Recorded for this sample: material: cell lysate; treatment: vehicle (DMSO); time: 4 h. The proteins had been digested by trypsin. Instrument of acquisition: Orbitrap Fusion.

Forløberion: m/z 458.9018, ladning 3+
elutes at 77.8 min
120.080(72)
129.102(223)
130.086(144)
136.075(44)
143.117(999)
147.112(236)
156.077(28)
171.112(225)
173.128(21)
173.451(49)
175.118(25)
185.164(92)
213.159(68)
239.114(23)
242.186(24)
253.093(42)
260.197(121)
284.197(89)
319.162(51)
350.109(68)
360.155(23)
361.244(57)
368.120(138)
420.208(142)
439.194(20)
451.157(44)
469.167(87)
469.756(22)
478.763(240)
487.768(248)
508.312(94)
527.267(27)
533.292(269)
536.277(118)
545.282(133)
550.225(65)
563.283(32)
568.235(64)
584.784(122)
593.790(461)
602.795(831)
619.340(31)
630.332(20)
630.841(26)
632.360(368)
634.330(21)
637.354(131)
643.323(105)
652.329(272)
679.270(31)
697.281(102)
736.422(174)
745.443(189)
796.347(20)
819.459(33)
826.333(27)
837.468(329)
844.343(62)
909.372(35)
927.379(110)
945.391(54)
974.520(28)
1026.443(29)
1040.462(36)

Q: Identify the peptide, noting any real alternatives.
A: AVDDHTVEFTLK - 99%

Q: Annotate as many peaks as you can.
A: 147.112 [y1] | 260.197 [y2] | 361.244 [y3] | 508.312 [y4] | 637.354 [y5] | 736.422 [y6] | 837.468 [y7] | 974.520 [y8] | 487.768 [y8 2+] | 545.282 [y9 2+] | 602.795 [y10 2+] | 652.329 [y11 2+] | 171.112 [b2] | 129.102 [y1-H2O] | 130.086 [y1-NH3] | 242.186 [y2-H2O] | 619.340 [y5-H2O] | 819.459 [y7-H2O] | 478.763 [y8-H2O 2+] | 536.277 [y9-H2O 2+] | 593.790 [y10-H2O 2+] | 643.323 [y11-H2O 2+] | 143.117 [a2] | 239.114 [HT internal] | 253.093 [DH internal] | 368.120 [DDH internal] | 469.167 [DDHT internal] | 120.080 [immonium F]
Probably mixed in: GLIVITGDK, 2+, precursor 458.28. Ions: 284.197 [b3] | 319.162 [y3] | 420.208 [y4] | 533.292 [y5] | 632.360 [y6] | 745.443 [y7]